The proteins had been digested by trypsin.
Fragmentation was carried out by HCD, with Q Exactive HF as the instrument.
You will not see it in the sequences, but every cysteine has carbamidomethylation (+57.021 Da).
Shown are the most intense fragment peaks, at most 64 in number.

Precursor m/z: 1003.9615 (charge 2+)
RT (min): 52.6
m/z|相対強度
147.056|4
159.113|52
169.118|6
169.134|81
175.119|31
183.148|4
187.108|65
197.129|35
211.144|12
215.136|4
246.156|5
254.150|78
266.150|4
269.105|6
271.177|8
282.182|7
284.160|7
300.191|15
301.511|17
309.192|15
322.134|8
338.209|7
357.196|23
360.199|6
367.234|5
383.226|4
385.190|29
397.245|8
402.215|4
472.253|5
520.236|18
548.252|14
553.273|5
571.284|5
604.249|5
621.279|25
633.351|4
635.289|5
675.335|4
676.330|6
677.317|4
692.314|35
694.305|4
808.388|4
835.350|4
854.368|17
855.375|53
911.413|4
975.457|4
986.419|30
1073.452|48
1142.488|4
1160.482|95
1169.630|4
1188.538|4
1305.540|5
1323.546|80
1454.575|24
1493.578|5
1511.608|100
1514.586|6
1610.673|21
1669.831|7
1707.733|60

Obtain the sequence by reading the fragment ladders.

The precursor appears at m/z 1003.9615 with charge 2+; its neutral mass is 2005.908 Da.

We read the y series from the C-terminus, starting from water plus a proton (19.018):
y1 175.119: +156.101 = R
y2 246.156: +71.037 = A
y3 360.199: +114.043 = N
y5 621.279: +261.080 = possibly C(+57.02) + T, or M(+15.99) + N (order not shown)
y6 692.314: +71.035 = A
y7 855.375: +163.061 = Y
y8 986.419: +131.044 = M
y9 1073.452: +87.033 = S
y10 1160.482: +87.030 = S
y11 1323.546: +163.064 = Y
y12 1454.575: +131.029 = M
y13 1511.608: +57.033 = G
y14 1610.673: +99.065 = V
y15 1707.733: +97.060 = P
Subtracting the last y ion from MH+: 299.18 = possibly L/I + W (order not shown)

b-ion ladder, read starting at the N-terminus, from a single proton (1.007):
b2 187.108: +186.101 = possibly S + V (order not shown)
b3 300.191: +113.083 = L/I
b4 397.245: +97.054 = P

From these steps alone: [186.101 Da]LPVGMYSSMYA[261.080 Da]NAR. I and L are not distinguished.

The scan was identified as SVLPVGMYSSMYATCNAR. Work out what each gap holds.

SV weighs 186.100, for the gap of 186.101.
TC[Carbamidomethyl] weighs 261.078, for the gap of 261.080.
Total: 2005.906 Da calculated, 2005.908 Da from the precursor.

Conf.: secure
Fragment ions: y13 1511.608; y10 1160.482; int PV-28 169.134; y11 1323.546; int PVG 254.150; b2 187.108; y15 1707.733; y7 855.375; a2 159.113; y9 1073.452; y6 692.314; int PV 197.129; y1 175.119; y8 986.419; int PVGM 385.190; y5 621.279; y12 1454.575; y14 1610.673; y15^2 854.368; b3 300.191; int PVGMY 548.252; int LP 211.144; b4 397.245; b3-18 282.182; y3 360.199; int PVGMYS 635.289; y11-18 1305.540; y5-17 604.249; int LPVG 367.234; y2 246.156; int LP-28 183.148